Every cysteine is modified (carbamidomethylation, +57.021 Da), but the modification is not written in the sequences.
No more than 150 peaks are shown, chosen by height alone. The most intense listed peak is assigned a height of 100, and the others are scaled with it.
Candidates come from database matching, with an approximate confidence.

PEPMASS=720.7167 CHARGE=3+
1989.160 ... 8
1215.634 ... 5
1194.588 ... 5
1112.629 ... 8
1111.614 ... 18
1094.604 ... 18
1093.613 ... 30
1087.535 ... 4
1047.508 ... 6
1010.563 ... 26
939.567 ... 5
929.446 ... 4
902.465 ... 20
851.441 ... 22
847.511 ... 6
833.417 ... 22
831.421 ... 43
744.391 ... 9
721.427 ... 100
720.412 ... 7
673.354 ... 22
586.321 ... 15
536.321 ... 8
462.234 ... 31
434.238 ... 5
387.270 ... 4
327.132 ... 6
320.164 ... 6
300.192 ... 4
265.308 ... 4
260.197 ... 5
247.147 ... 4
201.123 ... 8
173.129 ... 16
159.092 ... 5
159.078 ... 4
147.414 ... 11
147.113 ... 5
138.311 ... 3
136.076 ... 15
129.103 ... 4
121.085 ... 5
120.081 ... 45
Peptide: SIVVHPTLYTFASASPDNIK (very high)
Monoisotopic mass: 2159.1263 Da; Bond coverage: 13 of 19; Taxon: Trichoplusia ni; Observed mass: 2159.128 Da
Fragment ions: immonium F 120.08; immonium F isotope 121.09; y1-H2O 129.10; immonium Y 136.08; y1 147.11; internal AS 159.08; a2 173.13; b2 201.12; y2 260.20; b3 300.19; internal TFA 320.16; internal PDN 327.13; b5 536.32; y5 586.32; y6 673.35; y7 744.39; y8 831.42; b8 847.51; y9 902.47; b9 1010.56; b10-H2O 1093.61; b10 1111.61

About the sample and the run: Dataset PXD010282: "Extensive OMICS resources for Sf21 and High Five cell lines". Species in the dataset: Spodoptera frugiperda and Trichoplusia ni. Conditions of this sample: strain: High Five; material: cells; extract: tryptic peptides, high pH reversed-phase prefractionated; method: MaxQuant Andromeda peak list, HCD FTMS. The protein sample was treated with trypsin for digestion. The software merged each recognised isotope cluster into one peak at charge 1.